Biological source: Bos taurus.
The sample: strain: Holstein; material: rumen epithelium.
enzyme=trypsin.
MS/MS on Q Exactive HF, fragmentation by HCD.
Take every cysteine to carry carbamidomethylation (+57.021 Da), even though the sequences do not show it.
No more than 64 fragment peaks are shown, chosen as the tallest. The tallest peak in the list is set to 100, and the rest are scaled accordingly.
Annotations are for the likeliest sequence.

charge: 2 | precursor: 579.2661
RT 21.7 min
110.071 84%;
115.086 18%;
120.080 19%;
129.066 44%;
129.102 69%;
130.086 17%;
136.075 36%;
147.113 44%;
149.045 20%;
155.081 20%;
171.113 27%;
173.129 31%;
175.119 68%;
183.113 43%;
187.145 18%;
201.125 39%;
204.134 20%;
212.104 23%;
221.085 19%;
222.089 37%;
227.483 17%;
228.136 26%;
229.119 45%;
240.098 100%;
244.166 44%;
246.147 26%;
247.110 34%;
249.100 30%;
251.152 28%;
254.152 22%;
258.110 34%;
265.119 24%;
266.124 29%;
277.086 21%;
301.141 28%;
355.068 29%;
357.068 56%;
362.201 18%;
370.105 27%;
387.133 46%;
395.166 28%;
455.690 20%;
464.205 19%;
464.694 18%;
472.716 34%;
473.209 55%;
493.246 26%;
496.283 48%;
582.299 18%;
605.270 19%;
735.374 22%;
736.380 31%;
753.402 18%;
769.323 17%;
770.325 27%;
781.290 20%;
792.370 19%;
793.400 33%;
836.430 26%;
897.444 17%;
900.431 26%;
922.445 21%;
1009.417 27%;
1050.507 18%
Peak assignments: y2 +NL at 246.147, y4 +HL at 496.283, y6 +EQ at 753.402, y7 +M[+15.9949] at 900.431, b2 +EQ at 258.110, y2-H2O at 228.136, y2-NH3 at 229.119, y6-H2O at 735.374, y6-NH3 at 736.380, y7-CH4SO at 836.430, b2-H2O at 240.098, b3-H2O at 387.133, b6-H2O at 781.290, b8-NH3 at 1009.417, Imm-H at 110.071
Candidate sequences:
1. EQM[+15.9949]EQHLNL: 0.99
PTMs: oxidation on M3; Chemical formula: C47H76N14O18S; Monoisotopic mass: 1156.5183 Da; Error: -0.5 ppm; Intensity explained: 29%; Cleavages seen: 4 of 8; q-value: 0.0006; Organism: Bos taurus; Precursor neutral mass: 1156.518 Da; Stretches of unproven order: E1-Q2, E4-Q5, H6-L7, N8-L9